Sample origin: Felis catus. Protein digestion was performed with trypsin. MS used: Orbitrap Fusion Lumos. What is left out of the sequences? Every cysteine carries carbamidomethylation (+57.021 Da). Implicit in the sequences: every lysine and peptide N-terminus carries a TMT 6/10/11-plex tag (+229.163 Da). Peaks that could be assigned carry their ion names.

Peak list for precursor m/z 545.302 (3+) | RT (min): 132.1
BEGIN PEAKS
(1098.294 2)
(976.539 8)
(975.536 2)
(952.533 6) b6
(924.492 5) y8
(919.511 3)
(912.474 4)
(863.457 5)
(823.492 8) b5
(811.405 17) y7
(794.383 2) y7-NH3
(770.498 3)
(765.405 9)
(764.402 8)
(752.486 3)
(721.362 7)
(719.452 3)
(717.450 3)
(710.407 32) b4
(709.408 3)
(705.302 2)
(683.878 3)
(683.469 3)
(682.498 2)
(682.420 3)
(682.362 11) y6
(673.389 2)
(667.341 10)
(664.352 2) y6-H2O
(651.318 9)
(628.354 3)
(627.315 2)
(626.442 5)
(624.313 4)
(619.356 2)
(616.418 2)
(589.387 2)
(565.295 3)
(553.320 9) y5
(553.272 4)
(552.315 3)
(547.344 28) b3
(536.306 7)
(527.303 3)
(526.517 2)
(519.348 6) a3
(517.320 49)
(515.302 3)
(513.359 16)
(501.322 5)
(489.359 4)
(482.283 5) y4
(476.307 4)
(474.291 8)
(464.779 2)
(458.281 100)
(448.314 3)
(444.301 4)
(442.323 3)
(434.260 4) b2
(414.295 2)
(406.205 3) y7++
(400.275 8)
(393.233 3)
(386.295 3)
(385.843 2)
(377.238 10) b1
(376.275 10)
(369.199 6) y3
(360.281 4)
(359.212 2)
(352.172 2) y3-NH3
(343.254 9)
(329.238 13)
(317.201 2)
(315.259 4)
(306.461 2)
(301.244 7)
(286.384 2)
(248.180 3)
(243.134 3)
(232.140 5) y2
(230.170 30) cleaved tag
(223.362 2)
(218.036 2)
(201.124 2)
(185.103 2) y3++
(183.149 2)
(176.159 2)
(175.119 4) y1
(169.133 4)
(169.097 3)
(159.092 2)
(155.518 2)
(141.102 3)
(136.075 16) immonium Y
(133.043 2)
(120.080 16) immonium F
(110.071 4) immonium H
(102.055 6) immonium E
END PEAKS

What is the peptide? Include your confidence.
1. FGLYIEEALHGR [0.99]
Likely interfering peptide: VALIGSPVDLTYR [z=3] - b2 400.28, b3 513.36, y4 552.32, b4 626.44, y5 667.34, b5 683.47, b6 770.50, y7 863.46